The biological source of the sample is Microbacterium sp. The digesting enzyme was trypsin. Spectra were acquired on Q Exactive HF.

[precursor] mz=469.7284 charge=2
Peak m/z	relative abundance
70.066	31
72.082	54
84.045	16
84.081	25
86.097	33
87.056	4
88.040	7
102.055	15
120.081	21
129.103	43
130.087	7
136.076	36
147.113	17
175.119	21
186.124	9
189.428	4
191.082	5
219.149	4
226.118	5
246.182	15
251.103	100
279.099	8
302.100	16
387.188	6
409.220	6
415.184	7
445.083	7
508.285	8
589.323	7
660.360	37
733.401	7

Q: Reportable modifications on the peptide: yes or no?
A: No, there is none to report.

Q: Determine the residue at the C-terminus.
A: Lysine (K)

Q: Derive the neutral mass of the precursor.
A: 937.442 Da, the result of (m/z minus 1.00728) times 2.

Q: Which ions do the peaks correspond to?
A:
251.103	a(2)+
72.082	imm. V
129.103	y(1)-H2O+
660.360	y(6)+
136.076	imm. Y
86.097	imm. L/I
84.081	imm. K-NH3
147.113	y(1)+
302.100	internal ADD
246.182	y(2)+
279.099	b(2)+
88.040	a(1)+
415.184	internal ADDL
589.323	y(5)+
130.087	y(1)-NH3+

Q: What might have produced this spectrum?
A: DYADDLVK
Match probability: 98%